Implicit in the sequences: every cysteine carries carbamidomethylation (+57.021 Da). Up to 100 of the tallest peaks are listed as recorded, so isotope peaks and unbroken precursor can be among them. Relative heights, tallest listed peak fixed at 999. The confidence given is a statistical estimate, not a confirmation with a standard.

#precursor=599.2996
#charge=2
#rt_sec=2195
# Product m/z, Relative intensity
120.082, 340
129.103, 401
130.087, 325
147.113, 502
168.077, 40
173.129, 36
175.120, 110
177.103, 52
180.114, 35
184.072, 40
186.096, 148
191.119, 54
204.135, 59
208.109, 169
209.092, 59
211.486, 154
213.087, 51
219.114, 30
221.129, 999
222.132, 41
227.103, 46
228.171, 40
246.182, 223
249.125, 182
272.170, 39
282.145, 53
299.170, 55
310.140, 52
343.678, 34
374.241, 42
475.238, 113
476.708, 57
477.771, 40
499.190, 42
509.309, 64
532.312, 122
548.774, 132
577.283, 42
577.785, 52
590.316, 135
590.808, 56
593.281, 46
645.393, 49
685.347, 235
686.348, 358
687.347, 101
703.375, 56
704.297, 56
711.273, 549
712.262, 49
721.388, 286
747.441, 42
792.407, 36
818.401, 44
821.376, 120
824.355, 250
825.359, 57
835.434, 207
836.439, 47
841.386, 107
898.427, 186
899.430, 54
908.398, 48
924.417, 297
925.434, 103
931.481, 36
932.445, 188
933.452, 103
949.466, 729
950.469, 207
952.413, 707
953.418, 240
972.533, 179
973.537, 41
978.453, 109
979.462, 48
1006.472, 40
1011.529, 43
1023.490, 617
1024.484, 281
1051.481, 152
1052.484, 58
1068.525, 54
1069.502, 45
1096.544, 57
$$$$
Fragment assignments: 147.113 [y1 +K], 246.182 [y2 +V], 374.241 [y3 +Q], 721.388 [y6 +PD(+21.98)L], 835.434 [y7 +N], 949.466 [y8 +N], 475.238 [y8 2+], 1096.544 [y9 +F], 548.774 [y9 2+], 249.125 [b2 +TF], 711.273 [b6], 824.355 [b7 +L], 952.413 [b8 +Q], 1051.481 [b9 +V], 129.103 [y1-H2O], 130.087 [y1-NH3], 228.171 [y2-H2O], 703.375 [y6-H2O], 818.401 [y7-NH3], 932.445 [y8-NH3], 221.129 [a2], 924.417 [a8], 1023.490 [a9], 120.082 [F immonium], 222.132 [a2 M+1], 825.359 [b7 M+1], 836.439 [y7 M+1], 933.452 [y8-NH3 M+1], 950.469 [y8 M+1], 953.418 [b8 M+1], 1024.484 [a9 M+1], 1052.484 [b9 M+1]
Rank 1: TFNNPDLQVK + a sodium ion in place of a proton (+21.982 Da) (site open) (0.90)
Species: Brucella abortus; Precursor neutral mass: 1196.585 Da

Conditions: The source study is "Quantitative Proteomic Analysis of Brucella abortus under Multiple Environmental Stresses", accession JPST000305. The specimen is from Brucella abortus. Recorded for this sample: strain: 104-M; material: cells. Proteolysis was carried out with trypsin. The instrument used was Q Exactive.